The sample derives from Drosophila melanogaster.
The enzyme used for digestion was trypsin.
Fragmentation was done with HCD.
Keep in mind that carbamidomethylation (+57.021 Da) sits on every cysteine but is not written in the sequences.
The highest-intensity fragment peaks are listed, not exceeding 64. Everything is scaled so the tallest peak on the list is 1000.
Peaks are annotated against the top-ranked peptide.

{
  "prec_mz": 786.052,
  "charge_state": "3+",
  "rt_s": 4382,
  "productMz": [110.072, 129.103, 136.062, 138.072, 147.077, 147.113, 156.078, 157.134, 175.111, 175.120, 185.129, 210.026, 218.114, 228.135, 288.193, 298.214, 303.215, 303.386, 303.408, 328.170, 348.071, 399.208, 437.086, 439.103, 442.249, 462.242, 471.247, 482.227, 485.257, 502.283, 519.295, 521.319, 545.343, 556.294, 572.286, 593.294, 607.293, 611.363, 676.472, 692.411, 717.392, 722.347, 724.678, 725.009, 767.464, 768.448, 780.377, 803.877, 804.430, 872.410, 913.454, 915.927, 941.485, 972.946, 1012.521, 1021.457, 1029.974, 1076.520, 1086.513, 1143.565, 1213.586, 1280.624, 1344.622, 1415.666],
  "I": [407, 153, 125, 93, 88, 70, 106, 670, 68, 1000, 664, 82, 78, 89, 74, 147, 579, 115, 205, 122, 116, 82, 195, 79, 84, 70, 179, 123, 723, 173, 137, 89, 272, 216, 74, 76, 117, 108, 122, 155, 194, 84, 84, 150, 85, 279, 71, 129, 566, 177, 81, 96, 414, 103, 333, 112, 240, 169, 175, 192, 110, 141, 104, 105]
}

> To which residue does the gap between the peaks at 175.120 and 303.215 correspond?
The residue mass of lysine (K) is 128.095, which matches the gap of 128.095.

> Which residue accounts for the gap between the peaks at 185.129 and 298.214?
Difference 113.085, in line with leucine or isoleucine (L/I) (residue mass 113.084).

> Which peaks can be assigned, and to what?
175.120 y1 +R, 303.215 y2 +K, 545.343 y4 +LE, 717.392 y6 +GD, 804.430 y7 +S, 941.485 y8 +H, 471.247 y8++, 1012.521 y9 +A, 1143.565 y10 +M, 572.286 y10++, 1280.624 y11 +H, 722.347 y12++ +Y, 803.877 y13++ +Y, 872.410 y14++ +H, 915.927 y15++ +S, 972.946 y16++ +N, 1029.974 y17++ +N, 1086.513 y18++ +L, 724.678 y18+++, 185.129 b2 +AL, 298.214 b3 +L, 913.454 b8, 1076.520 b9 +Y, 1213.586 b10 +H, 607.293 b10++, 1344.622 b11 +M, 1415.666 b12 +A, 462.242 y8-H2O++, 1021.457 y17-NH3++, 157.134 a2, 780.377 precursor-NH3+++, 228.135 LN internal, 110.072 imm. H, 725.009 y18+++ isotope

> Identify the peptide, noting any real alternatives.
ALLNNSHYYHMAHSGDLEKR
Assignment confidence: 0.99